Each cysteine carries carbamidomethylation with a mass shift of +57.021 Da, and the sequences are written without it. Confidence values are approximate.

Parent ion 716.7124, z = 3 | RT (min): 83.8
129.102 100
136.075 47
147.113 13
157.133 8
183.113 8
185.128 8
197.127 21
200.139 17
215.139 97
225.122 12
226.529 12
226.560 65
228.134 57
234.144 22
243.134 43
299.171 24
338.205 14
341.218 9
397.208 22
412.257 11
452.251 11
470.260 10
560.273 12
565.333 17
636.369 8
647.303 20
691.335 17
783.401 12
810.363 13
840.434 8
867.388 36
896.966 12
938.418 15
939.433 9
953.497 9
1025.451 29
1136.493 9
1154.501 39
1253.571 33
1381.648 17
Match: ELLNIAIKVESAGYSYYSK (very strong)
Chemical formula: C99H154N22O31 | Theoretical neutral mass: 2147.1150 Da | Precursor error: +0.2 ppm | Intensity explained: 87% | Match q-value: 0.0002 | Order not fixed by the main ion series: E1-L2, A6-I7
Ion assignments: 147.11 -> y1 +K; 234.14 -> y2 +S; 397.21 -> y3 +Y; 560.27 -> y4 +Y; 647.30 -> y5 +S; 810.36 -> y6 +Y; 867.39 -> y7 +G; 938.42 -> y8 +A; 1025.45 -> y9 +S; 1154.50 -> y10 +E; 1253.57 -> y11 +V; 1381.65 -> y12 +K; 691.34 -> y12^2+; 783.40 -> y14^2+ +AI; 896.97 -> y16^2+ +NI; 953.50 -> y17^2+ +L; 243.13 -> b2 +EL; 470.26 -> b4 +LN; 129.10 -> y1-H2O; 1136.49 -> y10-H2O; 225.12 -> b2-H2O; 338.21 -> b3-H2O; 452.25 -> b4-H2O; 565.33 -> b5-H2O; 636.37 -> b6-H2O; 215.14 -> a2; 157.13 -> internal IA-CO; 185.13 -> internal IA; 200.14 -> internal LN-CO; 228.13 -> internal LN; 299.17 -> internal NIA; 341.22 -> internal LLN; 412.26 -> internal LNIA; 136.08 -> immonium Y

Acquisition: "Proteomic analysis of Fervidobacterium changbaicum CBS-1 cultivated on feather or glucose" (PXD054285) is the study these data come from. Biological source: Fervidobacterium changbaicum. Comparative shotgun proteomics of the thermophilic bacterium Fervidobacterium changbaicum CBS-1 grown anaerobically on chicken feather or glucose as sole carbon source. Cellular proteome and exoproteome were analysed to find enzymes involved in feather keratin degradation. Conditions of this sample: strain: CBS-1; genome: CP026721. Digestion was done with trypsin. MS instrument: Orbitrap Exploris 480.